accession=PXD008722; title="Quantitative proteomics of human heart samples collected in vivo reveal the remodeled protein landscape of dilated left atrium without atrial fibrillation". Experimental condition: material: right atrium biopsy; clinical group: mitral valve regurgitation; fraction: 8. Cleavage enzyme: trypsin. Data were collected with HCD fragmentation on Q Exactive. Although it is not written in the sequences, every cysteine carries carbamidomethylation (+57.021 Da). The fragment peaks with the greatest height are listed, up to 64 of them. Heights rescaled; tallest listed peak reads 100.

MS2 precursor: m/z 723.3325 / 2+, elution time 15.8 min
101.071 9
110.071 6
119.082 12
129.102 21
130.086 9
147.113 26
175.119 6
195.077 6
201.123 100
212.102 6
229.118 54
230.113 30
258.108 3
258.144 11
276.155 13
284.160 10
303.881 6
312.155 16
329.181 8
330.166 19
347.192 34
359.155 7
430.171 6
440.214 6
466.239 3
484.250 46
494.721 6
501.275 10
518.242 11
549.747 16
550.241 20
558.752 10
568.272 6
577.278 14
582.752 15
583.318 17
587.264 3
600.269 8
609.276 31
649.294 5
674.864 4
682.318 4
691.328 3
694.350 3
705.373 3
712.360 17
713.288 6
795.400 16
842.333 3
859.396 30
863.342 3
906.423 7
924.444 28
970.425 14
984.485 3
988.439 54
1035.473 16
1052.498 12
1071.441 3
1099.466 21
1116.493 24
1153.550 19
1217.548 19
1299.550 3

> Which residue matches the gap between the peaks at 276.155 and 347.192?
gap=71.037; residue=alanine (A); residue mass=71.037

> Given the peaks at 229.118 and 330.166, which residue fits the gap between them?
Peak-to-peak difference 101.048; matches threonine (T), residue mass 101.048.

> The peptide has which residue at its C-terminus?
Lysine (K).

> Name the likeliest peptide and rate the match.
DLTQEM(+15.99)EVHAEK
Reliability: very strong

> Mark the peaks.
Q immonium	101.071
H immonium	110.071
y1-H2O	129.102
y1-NH3	130.086
y1	147.113
a2	201.123
internal TQ-H2O	212.102
b2	229.118
internal TQ	230.113
internal QE	258.108
y2-H2O	258.144
y2	276.155
b3-H2O	312.155
y3-H2O	329.181
b3	330.166
y3	347.192
internal TQE	359.155
b4-H2O	440.214
y4-H2O	466.239
y4	484.250
y8++	494.721
y9-H2O++	549.747
b9++	550.241
y9++	558.752
y10-CH4SO++	577.278
y5	583.318
b5	587.264
y10-H2O++	600.269
y10++	609.276
prec-CH4SO++	691.328
y6-H2O	694.350
y6	712.360
y7-CH4SO	795.400
y7	859.396
b7	863.342
y8-CH4SO	924.444
y8-H2O	970.425
y8	988.439
b9-CH4SO	1035.473
y9-CH4SO	1052.498
b9	1099.466
y9	1116.493
y10-CH4SO	1153.550
y10	1217.548
b11	1299.550

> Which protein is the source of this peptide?
Utrophin (UTRN, P46939), residues 2124 to 2135.

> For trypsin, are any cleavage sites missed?
Zero missed sites.